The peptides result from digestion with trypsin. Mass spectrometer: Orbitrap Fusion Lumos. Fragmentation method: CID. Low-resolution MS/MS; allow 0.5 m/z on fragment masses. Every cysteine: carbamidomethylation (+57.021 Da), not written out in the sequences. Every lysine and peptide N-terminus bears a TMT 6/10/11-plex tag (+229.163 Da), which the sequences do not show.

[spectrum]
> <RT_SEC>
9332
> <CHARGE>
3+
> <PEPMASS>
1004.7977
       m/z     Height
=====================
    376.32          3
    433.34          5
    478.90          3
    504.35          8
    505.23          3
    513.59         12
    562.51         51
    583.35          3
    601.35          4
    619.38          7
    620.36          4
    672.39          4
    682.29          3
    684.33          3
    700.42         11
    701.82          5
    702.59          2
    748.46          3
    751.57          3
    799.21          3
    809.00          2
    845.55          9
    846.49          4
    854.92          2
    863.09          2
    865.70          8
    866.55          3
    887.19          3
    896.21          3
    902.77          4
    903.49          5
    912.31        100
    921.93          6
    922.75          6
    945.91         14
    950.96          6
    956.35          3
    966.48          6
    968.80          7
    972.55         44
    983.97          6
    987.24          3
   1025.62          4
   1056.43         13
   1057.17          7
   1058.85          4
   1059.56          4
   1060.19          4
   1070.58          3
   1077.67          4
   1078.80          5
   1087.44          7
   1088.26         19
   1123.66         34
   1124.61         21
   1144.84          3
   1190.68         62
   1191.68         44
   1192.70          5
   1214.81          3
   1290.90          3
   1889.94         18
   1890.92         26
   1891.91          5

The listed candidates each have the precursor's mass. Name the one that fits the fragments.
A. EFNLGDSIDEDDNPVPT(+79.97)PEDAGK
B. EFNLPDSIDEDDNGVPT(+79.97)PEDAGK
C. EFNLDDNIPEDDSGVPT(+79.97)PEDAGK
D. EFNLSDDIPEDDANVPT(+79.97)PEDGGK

C. b and y ions that find a matching peak: 11 for A, 12 for B, 18 for C and 3 for D.

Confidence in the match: high, 98%
Assigned peaks:
376.32	y1
433.34	y2
504.35	y3
505.23	y3 isotope
513.59	y8-H3PO4++
562.51	y8++
601.35	y4-H2O
619.38	y4
748.46	y5
799.21	y13++
845.55	y6
846.49	y6 isotope
863.09	y15-H3PO4++
896.21	b14++
912.31	y15++
945.91	b15++
968.80	y16++
972.55	prec-H3PO4+++
1059.56	b7-H2O
1077.67	b7
1123.66	y8
1124.61	y8 isotope
1190.68	b8
1191.68	b8 isotope
1889.94	b15
1890.92	b15 isotope